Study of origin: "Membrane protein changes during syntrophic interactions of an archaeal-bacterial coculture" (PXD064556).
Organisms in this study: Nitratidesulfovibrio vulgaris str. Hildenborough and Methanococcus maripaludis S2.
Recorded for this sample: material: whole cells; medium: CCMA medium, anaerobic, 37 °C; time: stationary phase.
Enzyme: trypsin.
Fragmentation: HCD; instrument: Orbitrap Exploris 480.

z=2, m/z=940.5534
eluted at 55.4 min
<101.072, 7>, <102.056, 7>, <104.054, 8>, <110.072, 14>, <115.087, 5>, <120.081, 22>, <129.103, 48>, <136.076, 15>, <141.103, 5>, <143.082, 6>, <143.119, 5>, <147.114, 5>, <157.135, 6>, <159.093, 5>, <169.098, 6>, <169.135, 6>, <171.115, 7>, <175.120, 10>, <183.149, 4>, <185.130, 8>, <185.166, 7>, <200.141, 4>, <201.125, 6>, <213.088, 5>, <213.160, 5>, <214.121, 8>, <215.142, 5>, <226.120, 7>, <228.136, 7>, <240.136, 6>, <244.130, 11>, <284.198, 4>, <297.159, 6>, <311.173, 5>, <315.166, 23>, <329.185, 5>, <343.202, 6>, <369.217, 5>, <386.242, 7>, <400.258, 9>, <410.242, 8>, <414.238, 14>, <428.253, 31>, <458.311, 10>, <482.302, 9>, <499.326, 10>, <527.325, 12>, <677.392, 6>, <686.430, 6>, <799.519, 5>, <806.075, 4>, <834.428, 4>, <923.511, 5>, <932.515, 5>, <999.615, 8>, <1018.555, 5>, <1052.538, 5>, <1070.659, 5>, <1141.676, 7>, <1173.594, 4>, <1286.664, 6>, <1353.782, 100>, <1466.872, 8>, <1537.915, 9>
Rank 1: VSGVALPDAASLLLDIAVR (prob. 99%)
Calculated mass: 1879.0779 Da | Cleavages seen: 11 of 18 | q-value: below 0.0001 | Protein match: Translocation and assembly module TamB C-terminal domain-containing protein (DVU_2101, Q72A96) | Precursor neutral mass: 1879.092 Da | Residues the ladder does not order: V1-G3, P7-D8, S11-L12, L14-D15, I16-V18
Ions assigned: 169.098 is b2-18; 175.120 is y1; 226.120 is b3-18; 228.136 is internal-GVA; 244.130 is b3; 284.198 is internal-VAL; 315.166 is internal-SGVA; 343.202 is b4; 386.242 is a5; 414.238 is b5; 458.311 is y4; 499.326 is a6; 527.325 is b6; 677.392 is y13(2+); 686.430 is y6; 799.519 is y7; 999.615 is y9; 1070.659 is y10; 1141.676 is y11; 1353.782 is y13; 1466.872 is y14; 1537.915 is y15